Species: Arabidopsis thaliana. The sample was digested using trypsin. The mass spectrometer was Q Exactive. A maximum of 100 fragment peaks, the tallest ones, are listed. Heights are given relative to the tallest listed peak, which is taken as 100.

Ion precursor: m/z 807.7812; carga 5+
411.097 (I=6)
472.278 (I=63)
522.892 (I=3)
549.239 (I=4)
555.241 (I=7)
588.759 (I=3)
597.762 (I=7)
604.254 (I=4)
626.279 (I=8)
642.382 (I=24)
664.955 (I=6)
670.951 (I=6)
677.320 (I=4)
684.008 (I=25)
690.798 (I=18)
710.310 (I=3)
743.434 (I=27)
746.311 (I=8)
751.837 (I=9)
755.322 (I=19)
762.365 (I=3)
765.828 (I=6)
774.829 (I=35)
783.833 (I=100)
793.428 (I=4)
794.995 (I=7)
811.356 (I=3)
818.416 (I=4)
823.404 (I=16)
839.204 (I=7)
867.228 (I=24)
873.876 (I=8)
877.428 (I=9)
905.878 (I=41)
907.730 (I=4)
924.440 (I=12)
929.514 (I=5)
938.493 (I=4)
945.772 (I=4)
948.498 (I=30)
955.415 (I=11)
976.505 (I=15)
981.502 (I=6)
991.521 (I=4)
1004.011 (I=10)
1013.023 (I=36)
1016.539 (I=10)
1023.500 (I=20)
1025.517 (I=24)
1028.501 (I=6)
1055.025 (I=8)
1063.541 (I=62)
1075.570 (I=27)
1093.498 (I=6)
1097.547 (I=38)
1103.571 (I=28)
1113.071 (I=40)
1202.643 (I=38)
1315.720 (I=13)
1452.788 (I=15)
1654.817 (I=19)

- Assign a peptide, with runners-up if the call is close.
  GKEM(ox)SKAESETGEEGPM(ox)VTESDIQHIVSSWTGIPVEK (confidence 99%)

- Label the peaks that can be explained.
  y4 = 472.28, b15+++ = 522.89, b5 = 549.24, b16+++ = 555.24, b11-H2O++ = 588.76, b11++ = 597.76, b17+++ = 604.25, b12++ = 626.28, y6 = 642.38, b19+++ = 670.95, b6 = 677.32, b13++ = 690.80, y7 = 743.43, b14-H2O++ = 746.31, b14++ = 755.32, b15-H2O++ = 774.83, b15++ = 783.83, b17++ = 905.88, y8 = 929.51, y17++ = 948.50, b18++ = 955.42, y18-H2O++ = 1004.01, y18++ = 1013.02, y9 = 1016.54, y19-NH3++ = 1055.03, y19++ = 1063.54, b10 = 1093.50, y10 = 1103.57, y20++ = 1113.07, y11 = 1202.64, y12 = 1315.72, y13 = 1452.79

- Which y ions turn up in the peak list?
  y4, y6, y7, y8, y9, y10, y11, y12, y13, y17, y18, y19 and y20.

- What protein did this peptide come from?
  Chaperone protein ClpC1, chloroplastic (CLPC1, Q9FI56), residues 554 to 590.

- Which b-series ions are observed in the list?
  b5, b6, b10, b11, b12, b13, b14, b15, b16, b17, b18 and b19.

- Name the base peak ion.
  You are looking at b15++ at m/z 783.833, which corresponds to the first 15 residues (GKEMSKAESETGEEG), charge 2+.